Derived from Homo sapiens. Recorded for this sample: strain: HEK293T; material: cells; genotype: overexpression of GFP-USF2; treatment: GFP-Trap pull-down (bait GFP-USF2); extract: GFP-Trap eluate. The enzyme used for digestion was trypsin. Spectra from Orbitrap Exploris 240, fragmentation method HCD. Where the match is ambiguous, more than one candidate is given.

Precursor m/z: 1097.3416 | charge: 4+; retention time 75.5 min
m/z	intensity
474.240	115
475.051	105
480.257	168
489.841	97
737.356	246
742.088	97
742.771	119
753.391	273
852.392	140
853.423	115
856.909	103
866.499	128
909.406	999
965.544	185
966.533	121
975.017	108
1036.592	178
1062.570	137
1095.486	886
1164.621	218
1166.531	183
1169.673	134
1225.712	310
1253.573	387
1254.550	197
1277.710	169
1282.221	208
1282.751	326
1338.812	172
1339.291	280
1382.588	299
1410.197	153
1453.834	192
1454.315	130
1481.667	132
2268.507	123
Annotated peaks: 480.257 y4 | 737.356 y6 | 852.392 y7 | 909.406 y8 | 1095.486 y9 | 1166.531 y10 | 1253.573 y11 | 1382.588 y12 | 1481.667 y13 | 1062.570 b11 | 742.088 b20+++ | 1225.712 b22++ | 1282.221 b23++ | 1338.812 b24++
Best match: VQAYSTAGGKVWLSVLFIFRILLLGTAVESAWGDEQSAFR
How sure: probable
Formula: C205H313N51O56
Precursor error: +3.7 ppm
Intensity explained: 55%
Backbone bonds with an ion: 14 of 39
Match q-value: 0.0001
Source protein: Gap junction alpha-1 protein (GJA1, P17302)
Residues whose order the peaks leave open: V1-V11, W12-R20, G25-A27, E35-Q36, S37-R40